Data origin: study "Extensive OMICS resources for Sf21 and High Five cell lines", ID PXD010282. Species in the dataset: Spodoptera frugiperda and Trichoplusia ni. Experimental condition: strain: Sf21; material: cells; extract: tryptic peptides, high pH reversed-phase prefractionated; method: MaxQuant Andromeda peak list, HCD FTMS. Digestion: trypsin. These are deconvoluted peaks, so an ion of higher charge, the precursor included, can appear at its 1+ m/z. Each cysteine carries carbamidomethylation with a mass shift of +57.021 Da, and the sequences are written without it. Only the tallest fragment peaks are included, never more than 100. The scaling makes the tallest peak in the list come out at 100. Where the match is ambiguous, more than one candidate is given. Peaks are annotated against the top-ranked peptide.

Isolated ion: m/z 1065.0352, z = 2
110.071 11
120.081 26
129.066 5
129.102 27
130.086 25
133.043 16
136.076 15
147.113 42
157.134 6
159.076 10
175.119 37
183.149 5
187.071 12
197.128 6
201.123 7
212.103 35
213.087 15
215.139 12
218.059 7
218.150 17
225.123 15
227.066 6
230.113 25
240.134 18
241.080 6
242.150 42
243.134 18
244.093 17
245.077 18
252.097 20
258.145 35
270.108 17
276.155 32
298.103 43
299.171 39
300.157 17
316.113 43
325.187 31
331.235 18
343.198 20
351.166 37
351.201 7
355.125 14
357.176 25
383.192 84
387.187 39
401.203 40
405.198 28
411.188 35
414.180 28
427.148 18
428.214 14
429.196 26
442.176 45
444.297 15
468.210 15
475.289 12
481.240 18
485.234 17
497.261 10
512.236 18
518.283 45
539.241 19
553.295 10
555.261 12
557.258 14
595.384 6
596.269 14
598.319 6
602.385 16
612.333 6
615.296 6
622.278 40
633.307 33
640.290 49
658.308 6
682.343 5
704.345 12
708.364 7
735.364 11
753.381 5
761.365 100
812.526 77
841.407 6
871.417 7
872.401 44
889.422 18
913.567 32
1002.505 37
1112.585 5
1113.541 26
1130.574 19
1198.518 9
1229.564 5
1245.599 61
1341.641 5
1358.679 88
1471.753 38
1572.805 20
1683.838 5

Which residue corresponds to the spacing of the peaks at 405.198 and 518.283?
The step is 113.085; leucine or isoleucine (L/I) has residue mass 113.084 and matches it.

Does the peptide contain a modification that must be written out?
Yes, this peptide carries deamidation on N2.

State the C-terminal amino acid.
It is lysine (K).

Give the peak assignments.
129.066 → internal GA
129.102 → y1-H2O
130.086 → y1-NH3
147.113 → y1
159.076 → internal N[Deamidated]A-CO
187.071 → internal N[Deamidated]A
197.128 → internal TI-H2O
212.103 → internal QT-H2O
215.139 → internal TI
225.123 → internal IE-H2O
227.066 → b2-H2O
230.113 → internal QT
242.150 → internal IQ
243.134 → internal IE
244.093 → internal DQ
245.077 → b2
258.145 → y2-H2O
276.155 → y2
298.103 → b3-H2O
299.171 → internal LQG
300.157 → internal N[Deamidated]AI
316.113 → b3
325.187 → internal IQT-H2O
343.198 → internal IQT
357.176 → internal LDQ
387.187 → y3-H2O
401.203 → a4
405.198 → y3
411.188 → b4-H2O
428.214 → internal N[Deamidated]AIQ
429.196 → b4
485.234 → internal DQLQ
518.283 → y4
539.241 → b5-H2O
557.258 → b5
615.296 → y5-H2O
633.307 → y5
640.290 → b6-H2O
658.308 → b6
704.345 → y6
753.381 → b7-H2O
761.365 → y7
871.417 → y8-H2O
872.401 → y8-NH3
889.422 → y8
1002.505 → y9
1113.541 → y10-NH3
1130.574 → y10
1245.599 → y11
1341.641 → y12-NH3
1358.679 → y12
1471.753 → y13
1572.805 → y14
1683.838 → y15-NH3

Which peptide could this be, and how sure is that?
EN[Deamidated]AIQTILDQLQGADIEEK, very high

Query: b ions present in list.
b2, b3, b4, b5 and b6.

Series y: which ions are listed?
y1, y2, y3, y4, y5, y6, y7, y8, y9, y10, y11, y12, y13 and y14.

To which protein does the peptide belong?
SFRICE_002655 (SFRICE_002655, A0A2H1W5S4, Spodoptera frugiperda), residues 33 to 51; number of other genes with the same peptide: 1.

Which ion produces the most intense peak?
The signal at m/z 761.365 is annotated y7: the last 7 residues (GADIEEK), charge 1+.